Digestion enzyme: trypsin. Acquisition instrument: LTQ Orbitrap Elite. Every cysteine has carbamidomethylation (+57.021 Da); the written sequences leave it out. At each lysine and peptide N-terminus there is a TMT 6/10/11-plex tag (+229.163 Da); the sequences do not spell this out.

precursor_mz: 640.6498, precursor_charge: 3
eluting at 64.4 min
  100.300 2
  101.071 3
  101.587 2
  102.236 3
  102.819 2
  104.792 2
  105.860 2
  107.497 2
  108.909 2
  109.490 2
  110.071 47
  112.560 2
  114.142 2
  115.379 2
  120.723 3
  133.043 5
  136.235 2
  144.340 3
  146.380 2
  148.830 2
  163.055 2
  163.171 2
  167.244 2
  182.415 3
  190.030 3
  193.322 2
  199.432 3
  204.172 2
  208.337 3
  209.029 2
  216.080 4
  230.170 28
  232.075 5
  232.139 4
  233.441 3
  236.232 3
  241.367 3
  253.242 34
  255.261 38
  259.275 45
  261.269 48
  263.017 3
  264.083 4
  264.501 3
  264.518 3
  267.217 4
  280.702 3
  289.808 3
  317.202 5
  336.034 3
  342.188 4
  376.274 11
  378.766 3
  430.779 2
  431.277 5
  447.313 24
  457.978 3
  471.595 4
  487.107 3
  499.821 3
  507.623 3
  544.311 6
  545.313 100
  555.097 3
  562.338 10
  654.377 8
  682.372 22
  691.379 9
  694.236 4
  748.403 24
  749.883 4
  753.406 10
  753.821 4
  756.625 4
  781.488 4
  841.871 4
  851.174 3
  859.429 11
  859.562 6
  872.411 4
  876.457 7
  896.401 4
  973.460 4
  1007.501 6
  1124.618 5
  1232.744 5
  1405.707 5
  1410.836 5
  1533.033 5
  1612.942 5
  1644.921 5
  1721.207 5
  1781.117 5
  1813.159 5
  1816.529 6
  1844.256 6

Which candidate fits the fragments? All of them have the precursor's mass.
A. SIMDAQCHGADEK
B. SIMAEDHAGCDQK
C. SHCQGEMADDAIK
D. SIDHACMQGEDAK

Answer: D, SIDHACMQGEDAK.

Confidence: confident
Peak assignments:
545.31,b3
110.07,immonium H
230.17,whole tag
447.31,y2
748.40,y5
682.37,b4
859.43,y6-NH3
376.27,y1
562.34,y3
753.41,b5
691.38,y4
654.38,a4
876.46,y6
1007.50,y7
317.20,b1
133.04,immonium C(cam)
101.07,immonium Q